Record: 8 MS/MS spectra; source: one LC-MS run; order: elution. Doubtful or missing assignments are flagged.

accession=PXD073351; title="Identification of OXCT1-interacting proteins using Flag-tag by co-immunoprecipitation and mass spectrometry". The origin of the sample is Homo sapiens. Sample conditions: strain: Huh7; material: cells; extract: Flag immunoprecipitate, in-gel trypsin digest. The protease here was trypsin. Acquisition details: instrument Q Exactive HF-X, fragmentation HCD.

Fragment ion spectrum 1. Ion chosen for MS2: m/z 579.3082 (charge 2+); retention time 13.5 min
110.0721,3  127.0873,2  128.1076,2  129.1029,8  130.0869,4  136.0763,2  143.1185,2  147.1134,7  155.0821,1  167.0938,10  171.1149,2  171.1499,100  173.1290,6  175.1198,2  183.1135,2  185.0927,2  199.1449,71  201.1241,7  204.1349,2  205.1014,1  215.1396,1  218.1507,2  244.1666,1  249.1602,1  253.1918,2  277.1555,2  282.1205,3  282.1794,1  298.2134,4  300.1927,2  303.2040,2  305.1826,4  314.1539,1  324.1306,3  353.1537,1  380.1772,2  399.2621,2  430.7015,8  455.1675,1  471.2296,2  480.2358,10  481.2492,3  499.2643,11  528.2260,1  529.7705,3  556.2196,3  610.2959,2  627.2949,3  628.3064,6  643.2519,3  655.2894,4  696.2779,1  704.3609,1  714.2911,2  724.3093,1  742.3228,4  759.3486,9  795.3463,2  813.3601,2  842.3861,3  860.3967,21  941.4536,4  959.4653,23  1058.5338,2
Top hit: VVVTMEH(cam)SAK (confidence 75%)
Ions assigned: 110.0721: imm H; 129.1029: y1-H2O; 130.0869: y1-NH3; 147.1134: y1; 171.1499: a2; 199.1449: b2; 201.1241: y2-NH3; 218.1507: y2; 282.1205: internal H(cam)S; 298.2134: b3; 300.1927: internal VVT; 305.1826: y3; 324.1306: internal EH(cam); 380.1772: y6++; 399.2621: b4; 430.7015: y7++; 471.2296: y8-H2O++; 480.2358: y8++; 481.2492: y4-H2O; 499.2643: y4; 529.7705: y9++; 556.2196: internal TMEH(cam); 610.2959: y5-H2O; 628.3064: y5; 742.3228: y6-NH3; 759.3486: y6; 842.3861: y7-H2O; 860.3967: y7; 941.4536: y8-H2O; 959.4653: y8; 1058.5338: y9

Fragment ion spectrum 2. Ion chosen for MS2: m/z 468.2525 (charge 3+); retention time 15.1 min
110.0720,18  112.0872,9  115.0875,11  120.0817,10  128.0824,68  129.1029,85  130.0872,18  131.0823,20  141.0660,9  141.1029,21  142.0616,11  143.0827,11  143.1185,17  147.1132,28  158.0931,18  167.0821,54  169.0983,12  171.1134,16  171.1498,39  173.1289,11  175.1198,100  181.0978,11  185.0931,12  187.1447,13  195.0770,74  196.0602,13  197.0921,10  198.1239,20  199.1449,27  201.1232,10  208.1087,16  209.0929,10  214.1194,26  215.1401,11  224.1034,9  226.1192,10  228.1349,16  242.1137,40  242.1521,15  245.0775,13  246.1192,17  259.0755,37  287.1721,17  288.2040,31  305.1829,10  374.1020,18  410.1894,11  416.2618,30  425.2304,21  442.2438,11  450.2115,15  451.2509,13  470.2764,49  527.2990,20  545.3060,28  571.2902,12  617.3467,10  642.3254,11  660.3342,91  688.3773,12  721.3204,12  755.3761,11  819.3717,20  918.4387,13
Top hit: TK(cam)VVVTM(ox)EHSAK (confidence 25%); else (cam)-TKVVVTM(ox)EHSAK (confidence 10%)
Ions assigned (top candidate): 110.0720: imm H; 129.1029: y1-H2O; 130.0872: y1-NH3; 147.1132: y1; 201.1232: y2-NH3; 287.1721: b2; 305.1829: y3; 410.1894: y7++; 442.2438: y4; 571.2902: y5; 755.3761: y7-CH4SO; 819.3717: y7; 918.4387: y8

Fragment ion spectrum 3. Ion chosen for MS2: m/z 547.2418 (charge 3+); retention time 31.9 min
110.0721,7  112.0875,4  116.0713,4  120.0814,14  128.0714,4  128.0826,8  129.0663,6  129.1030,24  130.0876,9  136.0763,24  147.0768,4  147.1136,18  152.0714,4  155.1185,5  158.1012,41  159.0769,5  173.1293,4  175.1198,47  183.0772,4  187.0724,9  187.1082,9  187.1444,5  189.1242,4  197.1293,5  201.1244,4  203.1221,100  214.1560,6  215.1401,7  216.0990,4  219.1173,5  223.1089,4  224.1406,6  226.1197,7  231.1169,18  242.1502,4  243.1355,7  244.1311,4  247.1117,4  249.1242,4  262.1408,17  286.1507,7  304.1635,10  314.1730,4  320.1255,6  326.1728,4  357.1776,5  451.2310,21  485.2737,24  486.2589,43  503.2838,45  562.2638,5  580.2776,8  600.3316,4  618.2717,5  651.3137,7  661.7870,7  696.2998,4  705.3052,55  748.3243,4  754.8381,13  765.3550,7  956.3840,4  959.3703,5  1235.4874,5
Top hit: MVSSYVGENAEFER and a sodium ion in place of a proton (+21.982 Da), position not fixed by the fragments (confidence 90%)
From protein: Succinyl-CoA:3-ketoacid coenzyme A transferase 1, mitochondrial (OXCT1, P55809)
Species: Homo sapiens
Ions assigned: 112.0875: imm R-NH3; 120.0814: imm F; 136.0763: imm Y; 175.1198: y1; 187.1082: internal VS; 203.1221: a2; 226.1197: y3++; 231.1169: b2; 286.1507: y2-H2O; 304.1635: y2; 451.2310: y3; 562.2638: y4-H2O; 580.2776: y4; 618.2717: y10++; 651.3137: y5; 661.7870: y11++; 696.2998: y12-H2O++; 705.3052: y12++; 748.3243: y6-NH3; 754.8381: y13++; 765.3550: y6; 956.3840: y8-NH3

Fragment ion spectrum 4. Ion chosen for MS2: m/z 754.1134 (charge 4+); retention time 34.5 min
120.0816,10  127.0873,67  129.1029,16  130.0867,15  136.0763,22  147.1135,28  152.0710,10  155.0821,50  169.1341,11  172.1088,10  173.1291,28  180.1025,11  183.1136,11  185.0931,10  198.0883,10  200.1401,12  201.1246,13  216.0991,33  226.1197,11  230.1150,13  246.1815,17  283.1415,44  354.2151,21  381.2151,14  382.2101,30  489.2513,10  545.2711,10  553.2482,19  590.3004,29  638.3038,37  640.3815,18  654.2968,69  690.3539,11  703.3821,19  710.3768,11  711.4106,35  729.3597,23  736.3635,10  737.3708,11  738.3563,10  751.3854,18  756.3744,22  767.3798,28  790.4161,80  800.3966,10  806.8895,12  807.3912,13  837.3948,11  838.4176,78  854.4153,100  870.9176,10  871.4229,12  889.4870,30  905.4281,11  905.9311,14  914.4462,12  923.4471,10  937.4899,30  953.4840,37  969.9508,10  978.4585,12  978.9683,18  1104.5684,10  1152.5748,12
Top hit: GPQVYTM(ox)APPK(cam)EEMTQSQVSITC(cam)MVK (confidence 20%); else GPQVYTMAPPKEEM(cam)TQSQVSITC(cam)M(ox)VK (confidence 5%); else GPQVYTM(ox)APPKE(cam)EMTQSQVSITC(cam)MVK (confidence 5%); else GPQVYTM(ox)APPKEE(cam)MTQSQVSITC(cam)MVK (confidence 5%)
Ions assigned (top candidate): 127.0873: a2; 129.1029: y1-H2O; 130.0867: y1-NH3; 136.0763: imm Y; 147.1135: y1; 155.0821: b2; 246.1815: y2; 283.1415: b3; 354.2151: a4; 382.2101: b4; 545.2711: b5; 638.3038: y5; 729.3597: b7-CH4SO; 751.3854: y6; 800.3966: b8-CH4SO; 838.4176: y7; 937.4899: y8; 969.9508: y16-NH3++; 978.4585: y16++; 978.9683: y16++ 13C; 1152.5748: y10

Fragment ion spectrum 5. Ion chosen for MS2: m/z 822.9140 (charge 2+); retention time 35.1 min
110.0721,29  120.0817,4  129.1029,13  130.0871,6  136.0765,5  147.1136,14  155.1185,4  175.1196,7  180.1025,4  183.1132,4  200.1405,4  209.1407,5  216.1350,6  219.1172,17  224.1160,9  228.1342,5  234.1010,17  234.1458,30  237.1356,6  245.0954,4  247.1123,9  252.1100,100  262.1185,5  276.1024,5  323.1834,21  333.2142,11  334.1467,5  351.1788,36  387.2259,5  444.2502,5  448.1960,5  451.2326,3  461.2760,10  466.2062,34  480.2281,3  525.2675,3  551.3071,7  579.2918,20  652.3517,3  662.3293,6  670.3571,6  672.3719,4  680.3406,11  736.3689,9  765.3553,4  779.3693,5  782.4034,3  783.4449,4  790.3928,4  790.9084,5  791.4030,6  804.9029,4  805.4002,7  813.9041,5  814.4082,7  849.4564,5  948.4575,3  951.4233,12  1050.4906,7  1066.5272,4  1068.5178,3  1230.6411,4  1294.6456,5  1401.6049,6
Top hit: GGHVDLTMLGAMQ(deam)VSK (confidence 30%)
Ions assigned: 110.0721: imm H; 129.1029: y1-H2O; 130.0871: y1-NH3; 147.1136: y1; 209.1407: internal HV-CO; 216.1350: y2-H2O; 224.1160: a3; 234.1010: b3-H2O; 234.1458: y2; 237.1356: internal HV; 252.1100: b3; 323.1834: a4; 333.2142: y3; 351.1788: b4; 444.2502: y4-H2O; 448.1960: b5-H2O; 466.2062: b5; 579.2918: b6; 662.3293: b7-H2O; 680.3406: b7; 813.9041: precursor-H2O++; 814.4082: precursor-H2O++ 13C; 948.4575: y9-NH3; 1066.5272: y10; 1294.6456: y12

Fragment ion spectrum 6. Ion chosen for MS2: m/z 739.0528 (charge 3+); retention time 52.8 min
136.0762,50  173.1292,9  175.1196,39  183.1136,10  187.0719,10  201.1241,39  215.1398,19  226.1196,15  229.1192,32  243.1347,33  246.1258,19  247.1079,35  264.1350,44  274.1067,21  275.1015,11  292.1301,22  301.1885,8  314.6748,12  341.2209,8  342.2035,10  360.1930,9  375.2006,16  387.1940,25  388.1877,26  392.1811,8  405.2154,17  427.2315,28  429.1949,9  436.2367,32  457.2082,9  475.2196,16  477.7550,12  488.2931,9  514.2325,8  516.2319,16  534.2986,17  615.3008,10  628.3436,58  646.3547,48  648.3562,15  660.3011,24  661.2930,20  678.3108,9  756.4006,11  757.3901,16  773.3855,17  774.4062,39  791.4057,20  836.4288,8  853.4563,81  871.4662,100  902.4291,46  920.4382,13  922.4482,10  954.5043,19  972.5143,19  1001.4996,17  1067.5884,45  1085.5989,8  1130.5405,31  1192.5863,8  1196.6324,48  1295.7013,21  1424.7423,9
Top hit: no peptide assigned

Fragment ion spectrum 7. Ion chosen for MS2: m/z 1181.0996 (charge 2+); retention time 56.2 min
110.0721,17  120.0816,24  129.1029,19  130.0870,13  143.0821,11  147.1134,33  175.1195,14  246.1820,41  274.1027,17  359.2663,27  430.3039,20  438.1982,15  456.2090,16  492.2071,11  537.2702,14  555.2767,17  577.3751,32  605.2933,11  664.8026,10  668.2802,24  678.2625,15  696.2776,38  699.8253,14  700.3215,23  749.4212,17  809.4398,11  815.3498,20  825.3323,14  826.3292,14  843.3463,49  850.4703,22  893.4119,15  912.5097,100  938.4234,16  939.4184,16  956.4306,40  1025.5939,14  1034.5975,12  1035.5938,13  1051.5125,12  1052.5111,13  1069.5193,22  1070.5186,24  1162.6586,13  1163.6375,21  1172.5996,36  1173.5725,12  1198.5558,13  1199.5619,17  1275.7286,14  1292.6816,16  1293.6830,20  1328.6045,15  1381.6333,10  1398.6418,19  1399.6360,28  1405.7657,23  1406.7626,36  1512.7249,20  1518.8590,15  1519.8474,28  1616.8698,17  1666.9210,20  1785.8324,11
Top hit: EFN(-nh3)GQHFILEEAITGDFALVK (confidence 45%); else EFNGQ(-nh3)HFILEEAITGDFALVK (confidence 25%)
Ions assigned (top candidate): 110.0721: imm H; 120.0816: imm F; 129.1029: y1-H2O; 130.0870: y1-NH3; 147.1134: y1; 246.1820: y2; 274.1027: internal TGD; 359.2663: y3; 430.3039: y4; 577.3751: y5; 668.2802: a6; 678.2625: b6-H2O; 696.2776: b6; 699.8253: b12++; 700.3215: b12++ 13C; 749.4212: y7; 815.3498: a7; 825.3323: b7-H2O; 826.3292: b7-NH3; 843.3463: b7; 850.4703: y8; 938.4234: b8-H2O; 939.4184: b8-H2O 13C; 956.4306: b8; 1034.5975: y10; 1035.5938: y10 13C; 1051.5125: b9-H2O; 1052.5111: b9-H2O 13C; 1069.5193: b9; 1070.5186: b9 13C; 1163.6375: y11; 1198.5558: b10; 1199.5619: b10 13C; 1292.6816: y12; 1293.6830: y12 13C; 1398.6418: b12; 1399.6360: b12 13C; 1405.7657: y13; 1406.7626: y13 13C; 1518.8590: y14

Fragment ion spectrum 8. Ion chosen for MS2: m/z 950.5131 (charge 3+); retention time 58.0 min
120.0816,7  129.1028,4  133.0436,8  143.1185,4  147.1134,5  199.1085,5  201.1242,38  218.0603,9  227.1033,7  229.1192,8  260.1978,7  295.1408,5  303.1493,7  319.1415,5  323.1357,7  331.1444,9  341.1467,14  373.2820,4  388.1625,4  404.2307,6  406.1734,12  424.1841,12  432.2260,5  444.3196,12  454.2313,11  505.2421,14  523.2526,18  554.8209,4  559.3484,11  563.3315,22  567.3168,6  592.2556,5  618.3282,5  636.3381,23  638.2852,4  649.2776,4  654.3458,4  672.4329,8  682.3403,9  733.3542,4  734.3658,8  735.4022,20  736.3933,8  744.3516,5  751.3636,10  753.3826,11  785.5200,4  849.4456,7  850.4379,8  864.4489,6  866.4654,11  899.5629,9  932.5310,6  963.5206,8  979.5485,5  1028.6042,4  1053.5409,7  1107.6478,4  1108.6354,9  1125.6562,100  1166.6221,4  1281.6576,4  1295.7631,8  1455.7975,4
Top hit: DIPDGAT(-h2o)VLVGGFGLC(cam)GIPENLIDALLK (confidence 40%); else DIPD(-h2o)GATVLVGGFGLC(cam)GIPENLIDALLK (confidence 40%)
Ions assigned (top candidate): 120.0816: imm F; 129.1028: y1-H2O; 133.0436: imm C(cam); 147.1134: y1; 199.1085: internal PE-CO; 201.1242: a2; 218.0603: internal C(cam)G; 227.1033: internal PE; 229.1192: b2; 260.1978: y2; 319.1415: internal GGFG; 323.1357: internal PEN-H2O; 331.1444: internal GLC(cam); 341.1467: internal PEN; 373.2820: y3; 424.1841: internal PDGAT(-h2o); 444.3196: y4; 454.2313: internal IPEN; 523.2526: internal PDGAT(-h2o)V; 554.8209: y10-NH3++; 559.3484: y5; 563.3315: y10++; 567.3168: internal PENLI; 672.4329: y6; 682.3403: internal PENLID; 733.3542: b8-H2O; 751.3636: b8; 785.5200: y7; 864.4489: b9; 899.5629: y8; 963.5206: b10; 1028.6042: y9; 1107.6478: y10-H2O; 1108.6354: y10-NH3; 1125.6562: y10; 1281.6576: b14; 1295.7631: y12; 1455.7975: y13